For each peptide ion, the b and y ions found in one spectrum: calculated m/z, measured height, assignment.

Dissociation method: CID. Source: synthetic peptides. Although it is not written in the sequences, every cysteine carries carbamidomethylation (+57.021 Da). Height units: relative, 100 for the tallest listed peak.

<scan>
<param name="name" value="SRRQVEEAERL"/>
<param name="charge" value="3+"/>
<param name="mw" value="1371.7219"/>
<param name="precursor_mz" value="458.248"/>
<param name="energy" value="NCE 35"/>
<x>288.203 378.709 443.230 478.749 488.283 543.270 565.302 617.325 746.368</x>
<ab>33 50 50 33 67 100 17 67 33</ab>
<ann>"y2" "b6++" "b7++" "b8++" "y4" "b9++" "y9++" "y5" "y6"</ann>
</scan>

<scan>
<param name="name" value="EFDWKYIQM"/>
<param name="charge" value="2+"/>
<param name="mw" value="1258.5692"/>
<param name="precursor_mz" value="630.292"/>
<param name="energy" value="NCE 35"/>
<x>277.118 278.117 341.683 353.663 391.201 392.145 435.195 492.236 554.264 555.766 565.771 578.225 682.359 706.320 868.439 869.383 982.467 983.466 1110.526 1130.534</x>
<ab>21 73 1 2 14 15 1 11 31 100 50 19 62 10 22 19 58 61 35 1</ab>
<ann>"b2" "y2" "y5++" "b5++" "y3" "b3" "b6++" "y7++" "y4" "b8++" "y8++" "b4" "y5" "b5" "y6" "b6" "b7" "y7" "b8" "y8"</ann>
</scan>

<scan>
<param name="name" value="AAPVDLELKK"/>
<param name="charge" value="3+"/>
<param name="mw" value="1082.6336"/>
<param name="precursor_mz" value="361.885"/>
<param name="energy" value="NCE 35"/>
<x>143.081 315.713 471.287</x>
<ab>10 1 100</ab>
<ann>"b2" "y5++" "y8++"</ann>
</scan>